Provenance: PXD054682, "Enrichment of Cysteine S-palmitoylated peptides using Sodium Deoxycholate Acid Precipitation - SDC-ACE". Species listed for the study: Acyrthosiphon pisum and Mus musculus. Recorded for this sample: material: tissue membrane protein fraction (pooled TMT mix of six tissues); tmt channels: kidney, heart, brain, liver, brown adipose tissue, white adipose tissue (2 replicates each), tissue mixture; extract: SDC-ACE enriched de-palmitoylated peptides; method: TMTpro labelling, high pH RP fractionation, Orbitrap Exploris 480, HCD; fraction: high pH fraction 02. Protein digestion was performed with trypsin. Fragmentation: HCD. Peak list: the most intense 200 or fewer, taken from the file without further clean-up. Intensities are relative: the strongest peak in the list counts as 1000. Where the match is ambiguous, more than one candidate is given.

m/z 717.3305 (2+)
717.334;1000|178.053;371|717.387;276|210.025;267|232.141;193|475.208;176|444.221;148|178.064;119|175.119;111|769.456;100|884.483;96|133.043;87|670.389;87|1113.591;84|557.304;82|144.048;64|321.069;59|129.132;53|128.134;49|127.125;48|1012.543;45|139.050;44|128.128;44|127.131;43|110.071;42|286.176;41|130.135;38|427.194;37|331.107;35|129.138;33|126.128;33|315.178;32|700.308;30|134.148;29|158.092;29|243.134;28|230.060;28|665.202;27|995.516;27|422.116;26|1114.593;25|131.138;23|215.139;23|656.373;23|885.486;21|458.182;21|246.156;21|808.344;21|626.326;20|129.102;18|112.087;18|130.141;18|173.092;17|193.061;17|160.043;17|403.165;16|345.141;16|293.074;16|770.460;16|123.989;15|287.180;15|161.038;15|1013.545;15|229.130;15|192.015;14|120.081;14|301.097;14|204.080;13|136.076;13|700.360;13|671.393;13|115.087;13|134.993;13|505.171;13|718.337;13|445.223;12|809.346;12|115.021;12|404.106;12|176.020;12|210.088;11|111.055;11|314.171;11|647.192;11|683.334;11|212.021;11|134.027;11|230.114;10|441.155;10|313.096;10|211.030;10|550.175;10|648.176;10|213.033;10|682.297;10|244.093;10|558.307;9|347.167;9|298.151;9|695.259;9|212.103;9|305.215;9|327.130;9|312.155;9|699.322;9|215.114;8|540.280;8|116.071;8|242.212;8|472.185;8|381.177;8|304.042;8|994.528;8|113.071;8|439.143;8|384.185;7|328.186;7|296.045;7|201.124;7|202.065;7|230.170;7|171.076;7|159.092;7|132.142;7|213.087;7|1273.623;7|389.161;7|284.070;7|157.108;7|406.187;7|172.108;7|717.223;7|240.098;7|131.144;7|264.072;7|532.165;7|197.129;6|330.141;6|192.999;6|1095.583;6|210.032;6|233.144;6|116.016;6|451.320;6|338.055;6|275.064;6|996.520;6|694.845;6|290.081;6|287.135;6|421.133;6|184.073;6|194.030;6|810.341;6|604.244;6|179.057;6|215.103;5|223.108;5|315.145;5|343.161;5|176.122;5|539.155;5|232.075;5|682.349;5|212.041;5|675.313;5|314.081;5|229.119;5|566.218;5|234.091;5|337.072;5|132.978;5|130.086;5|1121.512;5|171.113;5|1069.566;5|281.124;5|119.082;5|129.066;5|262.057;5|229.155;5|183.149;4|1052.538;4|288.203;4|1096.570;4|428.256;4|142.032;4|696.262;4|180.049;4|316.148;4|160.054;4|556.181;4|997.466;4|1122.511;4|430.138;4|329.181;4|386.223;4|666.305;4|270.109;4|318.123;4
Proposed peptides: no confident match
Measured neutral mass: 1432.646 Da